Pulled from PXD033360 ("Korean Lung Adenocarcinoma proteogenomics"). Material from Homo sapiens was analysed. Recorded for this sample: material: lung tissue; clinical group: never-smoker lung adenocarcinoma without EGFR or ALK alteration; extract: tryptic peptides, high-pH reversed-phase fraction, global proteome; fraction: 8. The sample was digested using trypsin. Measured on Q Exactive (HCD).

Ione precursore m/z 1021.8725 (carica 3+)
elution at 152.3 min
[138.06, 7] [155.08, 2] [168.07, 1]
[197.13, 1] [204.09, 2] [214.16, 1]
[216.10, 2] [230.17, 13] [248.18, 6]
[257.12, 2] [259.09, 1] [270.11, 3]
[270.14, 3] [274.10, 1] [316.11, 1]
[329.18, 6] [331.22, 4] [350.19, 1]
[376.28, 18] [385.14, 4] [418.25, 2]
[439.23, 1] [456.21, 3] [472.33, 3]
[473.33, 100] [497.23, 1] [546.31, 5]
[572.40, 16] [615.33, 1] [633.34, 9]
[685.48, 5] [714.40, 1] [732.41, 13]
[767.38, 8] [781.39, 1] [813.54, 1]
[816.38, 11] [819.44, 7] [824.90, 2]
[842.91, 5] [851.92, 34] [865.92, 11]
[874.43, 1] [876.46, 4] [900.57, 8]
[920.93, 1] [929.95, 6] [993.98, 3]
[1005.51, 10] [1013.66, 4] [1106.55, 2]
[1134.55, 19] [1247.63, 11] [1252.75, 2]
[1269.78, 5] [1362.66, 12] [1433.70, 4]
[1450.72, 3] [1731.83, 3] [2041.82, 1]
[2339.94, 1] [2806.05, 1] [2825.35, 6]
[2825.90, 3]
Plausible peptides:
1) (+229.16)-TSQSVSGEEIDAM(+15.99)DVQQLSQIVPK(+229.16): firm
Mods: a TMT 6/10/11-plex tag on the N-terminus, oxidation on M13 and a TMT 6/10/11-plex tag on K24; Elemental formula: C124[13C]8H221N31[15N]2O47S; Error: +3.6 ppm; Intensity explained: 67%; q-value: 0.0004; Protein match: Calcium-transporting ATPase type 2C member 1 (ATP2C1, P98194); Residues: 590-613; Species: Homo sapiens
Peak assignments: 376.28 (y1); 473.33 (y2); 572.40 (y3); 685.48 (y4); 813.54 (y5); 900.57 (y6); 1013.66 (y7); 1269.78 (y9); 331.22 (b1); 418.25 (b2); 546.31 (b3); 633.34 (b4); 732.41 (b5); 819.44 (b6); 876.46 (b7); 1005.51 (b8); 1134.55 (b9); 1247.63 (b10); 1362.66 (b11); 1433.70 (b12); 1252.75 (y9-NH3); 615.33 (b4-H2O); 714.40 (b5-H2O); 1106.55 (a9); 197.13 (internal VP); 216.10 (internal SQ); 257.12 (internal QQ); 259.09 (internal EE); 274.10 (internal SGE); 316.11 (internal GEE); 329.18 (internal QLS); 230.17 (whole tag)